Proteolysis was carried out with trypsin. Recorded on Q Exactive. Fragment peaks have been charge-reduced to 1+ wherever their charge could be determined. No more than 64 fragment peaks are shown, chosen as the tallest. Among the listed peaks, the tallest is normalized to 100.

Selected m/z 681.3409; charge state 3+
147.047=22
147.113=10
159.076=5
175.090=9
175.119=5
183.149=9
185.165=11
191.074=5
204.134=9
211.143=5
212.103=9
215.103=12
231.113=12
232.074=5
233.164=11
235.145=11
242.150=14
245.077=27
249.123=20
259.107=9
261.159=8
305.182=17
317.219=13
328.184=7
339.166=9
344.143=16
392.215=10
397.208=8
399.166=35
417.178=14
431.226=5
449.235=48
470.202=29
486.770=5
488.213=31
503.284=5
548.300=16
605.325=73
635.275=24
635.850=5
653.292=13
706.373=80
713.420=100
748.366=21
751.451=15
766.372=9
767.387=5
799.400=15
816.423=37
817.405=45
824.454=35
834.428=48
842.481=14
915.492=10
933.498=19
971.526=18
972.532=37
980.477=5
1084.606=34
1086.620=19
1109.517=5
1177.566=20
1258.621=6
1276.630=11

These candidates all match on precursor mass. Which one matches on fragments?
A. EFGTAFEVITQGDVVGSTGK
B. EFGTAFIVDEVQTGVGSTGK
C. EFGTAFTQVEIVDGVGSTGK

Candidate B, EFGTAFIVDEVQTGVGSTGK. Ion types: b and y; matched: 7 for A, 16 for B and 8 for C.

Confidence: 0.99
Labelled peaks: 147.113: y1; 159.076: GT internal; 204.134: y2; 215.103: VD internal; 233.164: FI-CO internal; 245.077: DE internal; 249.123: a2; 259.107: b2-H2O; 261.159: FI internal; 305.182: y3; 328.184: IVD internal; 344.143: VDE internal; 392.215: y4; 417.178: b4-H2O; 431.226: y5-H2O; 449.235: y5; 488.213: b5-H2O; 548.300: y6; 605.325: y7; 635.275: b6-H2O; 653.292: b6; 706.373: y8; 748.366: b7-H2O; 766.372: b7; 816.423: y9-H2O; 817.405: y9-NH3; 834.428: y9; 915.492: y10-H2O; 933.498: y10; 980.477: b9; 1109.517: b10; 1177.566: y12; 1258.621: y13-H2O; 1276.630: y13